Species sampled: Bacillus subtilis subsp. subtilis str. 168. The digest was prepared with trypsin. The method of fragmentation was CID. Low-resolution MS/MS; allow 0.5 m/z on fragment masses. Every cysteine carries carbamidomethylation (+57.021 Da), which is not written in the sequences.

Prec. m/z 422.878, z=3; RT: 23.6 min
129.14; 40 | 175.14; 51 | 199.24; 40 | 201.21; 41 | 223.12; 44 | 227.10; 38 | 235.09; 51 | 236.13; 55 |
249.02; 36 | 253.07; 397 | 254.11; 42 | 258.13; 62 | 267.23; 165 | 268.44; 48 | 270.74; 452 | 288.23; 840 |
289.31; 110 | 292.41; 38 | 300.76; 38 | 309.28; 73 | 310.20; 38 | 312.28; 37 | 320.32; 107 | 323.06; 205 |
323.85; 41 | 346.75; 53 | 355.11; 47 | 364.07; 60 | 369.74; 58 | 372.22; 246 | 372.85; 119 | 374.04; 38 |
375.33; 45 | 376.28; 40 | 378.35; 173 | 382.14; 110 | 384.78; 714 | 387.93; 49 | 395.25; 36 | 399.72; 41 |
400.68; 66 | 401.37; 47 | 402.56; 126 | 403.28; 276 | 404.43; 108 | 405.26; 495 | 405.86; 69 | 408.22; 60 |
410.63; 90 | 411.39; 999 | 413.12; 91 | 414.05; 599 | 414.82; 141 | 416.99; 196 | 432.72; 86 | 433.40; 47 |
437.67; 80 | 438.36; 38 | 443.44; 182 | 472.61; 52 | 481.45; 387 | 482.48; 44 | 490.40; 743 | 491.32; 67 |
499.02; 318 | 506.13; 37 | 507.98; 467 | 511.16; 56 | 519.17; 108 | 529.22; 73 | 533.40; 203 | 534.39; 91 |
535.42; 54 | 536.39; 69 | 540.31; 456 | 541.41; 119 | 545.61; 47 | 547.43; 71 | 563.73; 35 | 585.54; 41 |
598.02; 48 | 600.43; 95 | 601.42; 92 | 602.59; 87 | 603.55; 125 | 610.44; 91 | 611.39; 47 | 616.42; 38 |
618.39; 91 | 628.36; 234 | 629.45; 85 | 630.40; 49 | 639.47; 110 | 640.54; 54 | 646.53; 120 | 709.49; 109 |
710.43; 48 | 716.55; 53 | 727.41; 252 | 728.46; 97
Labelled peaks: 175.14 is y1 | 235.09 is b2-H2O | 253.07 is b2 | 270.74 is y4++ | 288.23 is y2 | 320.32 is y5++ | 369.74 is y6++ | 382.14 is b3 | 384.78 is y9+++ | 403.28 is y3 | 416.99 is p-H2O+++ | 432.72 is b7++ | 443.44 is y7++ | 481.45 is b8-H2O++ | 490.40 is b8++ | 507.98 is y8++ | 529.22 is b4 | 540.31 is y4 | 541.41 is y4 iso1 | 628.36 is b5 | 629.45 is b5 iso1 | 639.47 is y5 | 640.54 is y5 iso1 | 727.41 is b6 | 728.46 is b6 iso1
Assignment: DHEFVVHDIR (prob. 99%)
Monoisotopic mass: 1265.6153 Da | Explained intensity: 47% | From protein: Putative septation protein SpoVG (spoVG, P28015) | Protein positions: 26-35 | Organism: Bacillus subtilis | Measured neutral mass: 1265.612 Da | Cleavage: one end was not made by the enzyme | Residues the ladder does not order: none